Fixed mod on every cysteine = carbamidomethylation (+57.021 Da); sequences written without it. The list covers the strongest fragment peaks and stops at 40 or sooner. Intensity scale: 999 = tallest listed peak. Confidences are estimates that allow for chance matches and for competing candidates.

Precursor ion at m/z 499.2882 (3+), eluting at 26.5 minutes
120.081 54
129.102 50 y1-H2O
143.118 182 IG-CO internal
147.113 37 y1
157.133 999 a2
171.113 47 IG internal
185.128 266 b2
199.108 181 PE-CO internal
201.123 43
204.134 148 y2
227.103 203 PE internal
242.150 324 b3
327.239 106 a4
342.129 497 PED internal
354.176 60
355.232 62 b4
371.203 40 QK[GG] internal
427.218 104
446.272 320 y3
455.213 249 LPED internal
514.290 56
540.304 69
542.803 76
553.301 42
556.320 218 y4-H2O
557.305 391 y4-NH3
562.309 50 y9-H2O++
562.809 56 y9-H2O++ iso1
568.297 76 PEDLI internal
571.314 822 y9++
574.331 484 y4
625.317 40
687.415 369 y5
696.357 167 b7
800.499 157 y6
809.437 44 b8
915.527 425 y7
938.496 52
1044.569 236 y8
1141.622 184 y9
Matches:
- AIGLPEDLIQK[GG]GK, probability 0.99
Mods: a diglycine remnant of ubiquitin on K11
Molecular formula: C66H114N18O21
Theoretical neutral mass: 1494.8406 Da
Explained intensity: 93%
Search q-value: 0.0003
Protein match: Fatty acid-binding protein, liver (Fabp1, P12710)
Organism: Mus musculus
Order not fixed by the main ion series: A1-I2

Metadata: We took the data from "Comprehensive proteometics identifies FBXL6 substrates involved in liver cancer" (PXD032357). The sample was prepared from Mus musculus. The study asks how FBXL6 overexpression in hepatocytes drives hepatocellular carcinoma by profiling ubiquitinated proteins. Liver tissues were compared: normal liver, tumour-adjacent tissue and HCC tumours from Fbxl6 LSL;Alb-Cre and Alb-Cre mice, with two replicates per tissue group. The sample: material: liver tissue; health: normal tissue. Proteins were digested with trypsin. The fragmentation method was HCD, and the measurements were made on Orbitrap Fusion.